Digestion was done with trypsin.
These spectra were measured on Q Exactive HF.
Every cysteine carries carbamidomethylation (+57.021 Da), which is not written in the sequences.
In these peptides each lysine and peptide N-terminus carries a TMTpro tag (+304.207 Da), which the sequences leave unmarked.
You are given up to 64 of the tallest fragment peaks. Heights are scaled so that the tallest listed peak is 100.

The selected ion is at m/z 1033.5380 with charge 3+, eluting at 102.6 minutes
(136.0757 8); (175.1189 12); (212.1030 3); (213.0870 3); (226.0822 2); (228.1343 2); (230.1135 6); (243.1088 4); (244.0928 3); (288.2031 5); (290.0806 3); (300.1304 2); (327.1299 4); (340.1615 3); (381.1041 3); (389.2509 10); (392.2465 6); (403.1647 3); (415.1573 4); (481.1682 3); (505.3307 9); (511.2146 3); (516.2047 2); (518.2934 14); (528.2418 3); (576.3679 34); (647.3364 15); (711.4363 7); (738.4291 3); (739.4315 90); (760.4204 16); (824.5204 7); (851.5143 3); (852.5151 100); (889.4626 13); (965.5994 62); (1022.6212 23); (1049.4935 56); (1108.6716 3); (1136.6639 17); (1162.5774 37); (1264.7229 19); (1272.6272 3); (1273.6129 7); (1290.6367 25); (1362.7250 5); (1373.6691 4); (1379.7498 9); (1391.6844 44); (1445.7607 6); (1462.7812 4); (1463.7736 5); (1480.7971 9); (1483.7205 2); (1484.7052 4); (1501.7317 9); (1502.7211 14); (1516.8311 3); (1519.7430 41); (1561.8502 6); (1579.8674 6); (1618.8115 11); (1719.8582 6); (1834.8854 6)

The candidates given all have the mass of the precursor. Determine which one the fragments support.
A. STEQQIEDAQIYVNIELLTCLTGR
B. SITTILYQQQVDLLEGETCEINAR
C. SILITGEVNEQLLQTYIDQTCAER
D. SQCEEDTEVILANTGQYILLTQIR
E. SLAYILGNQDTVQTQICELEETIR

Choice E, SLAYILGNQDTVQTQICELEETIR.

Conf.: 99%
Annotated peaks: b5 852.5151, b4 739.4315, b6 965.5994, y8 1049.4935, y11 1391.6844, y12 1519.7430, y9 1162.5774, b3 576.3679, y10 1290.6367, b7 1022.6212, b9 1264.7229, b8 1136.6639, y6 760.4204, y5 647.3364, y12-NH3 1502.7211, y4 518.2934, y7 889.4626, y1 175.1189, y13 1618.8115, y3 389.2509, b11 1480.7971, b10 1379.7498, b2 505.3307, y12-H2O 1501.7317, Imm-Y 136.0757, y10-NH3 1273.6129, a5 824.5204, a4 711.4363, b12-H2O 1561.8502, y14 1719.8582, y15 1834.8854, b1 392.2465, int(QT) 230.1135, b12 1579.8674, b10-NH3 1362.7250, b11-NH3 1463.7736, y2 288.2031, y11-H2O 1373.6691, b11-H2O 1462.7812, int(GNQD) 415.1573, int(NQ) 243.1088, int(QT-H2O) 212.1030, y10-H2O 1272.6272, int(QD) 244.0928, int(ICE) 403.1647, a8 1108.6716, int(CE) 290.0806, int(GNQ) 300.1304, int(VQ) 228.1343